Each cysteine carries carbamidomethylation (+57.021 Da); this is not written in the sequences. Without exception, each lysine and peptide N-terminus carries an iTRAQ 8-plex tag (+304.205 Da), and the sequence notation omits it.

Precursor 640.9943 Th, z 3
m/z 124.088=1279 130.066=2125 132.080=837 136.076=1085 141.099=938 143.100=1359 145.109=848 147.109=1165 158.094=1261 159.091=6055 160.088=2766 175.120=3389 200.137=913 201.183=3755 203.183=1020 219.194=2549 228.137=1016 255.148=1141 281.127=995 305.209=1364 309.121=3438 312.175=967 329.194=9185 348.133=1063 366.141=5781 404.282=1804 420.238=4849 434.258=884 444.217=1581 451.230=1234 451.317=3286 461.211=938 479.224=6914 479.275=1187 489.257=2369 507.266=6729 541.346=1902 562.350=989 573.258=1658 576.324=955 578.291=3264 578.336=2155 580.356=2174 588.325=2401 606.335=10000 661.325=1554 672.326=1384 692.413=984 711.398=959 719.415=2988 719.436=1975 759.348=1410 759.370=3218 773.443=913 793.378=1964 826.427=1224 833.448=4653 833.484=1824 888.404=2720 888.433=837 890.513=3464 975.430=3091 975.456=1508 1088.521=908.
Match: DSVINLSESVEDGPR, probability 0.99
Modified residues: only the fixed ones
Molecular formula: C73[13C]7H133N22[15N]O31
Calculated mass: 1919.9743 Da
Error: -6.9 ppm
Share of listed intensity explained: 50%
Bond coverage: 13 of 14
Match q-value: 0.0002
Organism: Mus musculus
Observed mass: 1919.961 Da
Order not fixed by the main ion series: G13-P14
Labelled peaks:
175.120	y1
329.194	y3
444.217	y4
573.258	y5
672.326	y6
759.370	y7
888.404	y8
975.430	y9
1088.521	y10
420.238	b1
507.266	b2
606.335	b3
719.415	b4
833.448	b5
158.094	y1-NH3
255.148	y2-NH3
479.224	y9-H2O^2
489.257	b2-H2O
588.325	b3-H2O
479.275	a2
578.336	a3
305.209	tag ion

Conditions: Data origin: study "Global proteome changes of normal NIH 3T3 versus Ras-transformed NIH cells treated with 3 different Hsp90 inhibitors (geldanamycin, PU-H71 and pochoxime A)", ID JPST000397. The origin of the sample is Mus musculus. Experimental condition: material: cultured fibroblast cells; time: 24 h treatment; medium: DMEM with 10% fetal bovine serum; mixed in run: normal NIH-3T3 and Ras-transformed NIH-3T3 cells treated with vehicle (DMSO), geldanamycin, PU-H71 or pochoxime A. For digestion, trypsin was used. For these measurements the instrument was TripleTOF 5600.